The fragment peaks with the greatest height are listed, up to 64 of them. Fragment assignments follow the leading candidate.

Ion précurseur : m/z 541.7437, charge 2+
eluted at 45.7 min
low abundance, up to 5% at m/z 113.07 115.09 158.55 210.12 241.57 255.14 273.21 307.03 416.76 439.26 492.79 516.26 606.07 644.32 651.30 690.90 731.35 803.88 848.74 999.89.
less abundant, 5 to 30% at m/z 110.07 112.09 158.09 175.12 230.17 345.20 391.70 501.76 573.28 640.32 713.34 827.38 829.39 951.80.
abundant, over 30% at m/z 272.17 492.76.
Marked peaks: 175.12 y1, 272.17 y2, 345.20 b1, 516.26 b4, 573.28 b5, 644.32 b6, 158.09 y1-NH3, 255.14 y2-NH3, 640.32 y8-H3PO4, 713.34 b7-H3PO4, 492.76 prec-H3PO4(2+), 112.09 immonium R-NH3, 230.17 whole tag
Best candidate: [+229.1629]-DGGGGAS[+79.9663]PR
Confidence in the match: 0.99
Not ruled out: none
Elemental formula: C37[13C]4H69N13[15N]O18P
Monoisotopic mass: 1081.4756 Da
Error: -2.6 ppm
Bonds covered: 6 of 8
Source protein: RING-type domain-containing protein (CHLRE_06g278187v5, A0A2K3DP53)

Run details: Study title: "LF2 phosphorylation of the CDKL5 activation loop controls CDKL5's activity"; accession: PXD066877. Sample source (organism): Chlamydomonas reinhardtii. Conditions of this sample: method: TMT 6-plex, Q Exactive Plus. Digestion enzyme: trypsin. The spectra were recorded with HCD fragmentation.